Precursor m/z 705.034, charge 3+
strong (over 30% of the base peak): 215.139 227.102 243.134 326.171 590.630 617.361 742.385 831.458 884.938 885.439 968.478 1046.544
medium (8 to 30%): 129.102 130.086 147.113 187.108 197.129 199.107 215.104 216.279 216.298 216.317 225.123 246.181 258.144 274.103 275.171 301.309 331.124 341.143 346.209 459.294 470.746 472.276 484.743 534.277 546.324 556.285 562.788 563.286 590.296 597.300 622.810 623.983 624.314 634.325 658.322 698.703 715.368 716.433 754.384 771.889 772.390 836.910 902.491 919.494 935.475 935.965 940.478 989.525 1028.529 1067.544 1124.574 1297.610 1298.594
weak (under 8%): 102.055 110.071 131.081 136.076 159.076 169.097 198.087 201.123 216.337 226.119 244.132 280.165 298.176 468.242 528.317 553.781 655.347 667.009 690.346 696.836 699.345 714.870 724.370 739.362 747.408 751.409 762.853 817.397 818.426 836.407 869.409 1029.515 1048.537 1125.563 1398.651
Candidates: {"VDNARVSPEVGSADVASIAQK": "99%"}
Modifications: none
Theoretical neutral mass: 2112.0811 Da
Bonds covered: 16 of 20
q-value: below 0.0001
Order not shown by the fragments: V1-D2, N3-R5, P8-E9
Fragment assignments: 102.06 (imm. E), 129.10 (y1-H2O), 130.09 (y1-NH3), 131.08 (int SA-CO), 147.11 (y1), 159.08 (int SA), 187.11 (a2), 199.11 (int PE-CO), 201.12 (int SI), 215.10 (b2), 227.10 (int PE), 258.14 (y2-NH3), 274.10 (int SAD), 275.17 (y2), 326.17 (int PEV), 331.12 (int GSAD), 346.21 (y3), 459.29 (y4), 484.74 (b9++), 528.32 (y5-H2O), 534.28 (b10++), 546.32 (y5), 553.78 (b11-H2O++), 556.29 (b5), 562.79 (b11++), 597.30 (b12-H2O++), 617.36 (y6), 655.35 (b6), 699.35 (b14++), 716.43 (y7), 724.37 (b7-H2O), 742.39 (b7), 831.46 (y8), 902.49 (y9), 940.48 (a9), 968.48 (b9), 989.53 (y10), 1028.53 (y11-H2O), 1029.52 (y11-NH3), 1046.54 (y11), 1067.54 (b10), 1124.57 (b11)

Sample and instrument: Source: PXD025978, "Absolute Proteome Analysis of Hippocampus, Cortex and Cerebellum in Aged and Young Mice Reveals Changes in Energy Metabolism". The sample analysed here came from Mus musculus. Sample details: strain: C57BL/10J; extract: SDS lysate, MED FASP LysC and trypsin digest. Cleavage enzyme: trypsin. Instrument: Q Exactive HF, HCD.